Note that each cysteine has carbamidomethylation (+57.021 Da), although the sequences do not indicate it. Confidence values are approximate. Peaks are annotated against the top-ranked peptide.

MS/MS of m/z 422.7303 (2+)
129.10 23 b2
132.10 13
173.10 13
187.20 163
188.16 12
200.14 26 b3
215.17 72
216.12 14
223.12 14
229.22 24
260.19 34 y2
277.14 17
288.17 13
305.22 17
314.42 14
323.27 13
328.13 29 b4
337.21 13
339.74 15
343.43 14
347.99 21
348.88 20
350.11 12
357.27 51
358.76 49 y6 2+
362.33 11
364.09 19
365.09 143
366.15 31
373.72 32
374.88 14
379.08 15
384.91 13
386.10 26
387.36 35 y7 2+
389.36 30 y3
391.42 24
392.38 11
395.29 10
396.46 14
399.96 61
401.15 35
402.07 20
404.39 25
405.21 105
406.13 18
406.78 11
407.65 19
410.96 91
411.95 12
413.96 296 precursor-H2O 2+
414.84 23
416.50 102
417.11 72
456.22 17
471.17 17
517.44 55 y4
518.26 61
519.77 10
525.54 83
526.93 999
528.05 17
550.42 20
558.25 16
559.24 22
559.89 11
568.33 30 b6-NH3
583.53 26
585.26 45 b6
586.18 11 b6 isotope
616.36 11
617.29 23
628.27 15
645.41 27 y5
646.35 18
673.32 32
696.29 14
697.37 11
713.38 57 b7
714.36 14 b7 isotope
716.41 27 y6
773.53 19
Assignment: AGAQQEKL
Estimated confidence: 0.95
Also possible: none
Molecular formula: C35H61N11O13
Precursor mass error: +1.2 ppm
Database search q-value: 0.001
Protein match: Cystatin-M (CST6, Q15828)
Protein's organism: Homo sapiens
Observed mass: 843.446 Da
Peptide ends: one end was not made by the enzyme
Stretches of unproven order: none

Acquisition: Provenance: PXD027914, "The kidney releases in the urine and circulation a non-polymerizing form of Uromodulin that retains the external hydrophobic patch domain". Sample source (organism): Homo sapiens. Conditions of this sample: method: Orbitrap Fusion Lumos, chymotrypsin digest, CID. The peptides come from proteins digested with chymotrypsin. How were the ions fragmented? By CID. Fragment m/z values are accurate only to about 0.5.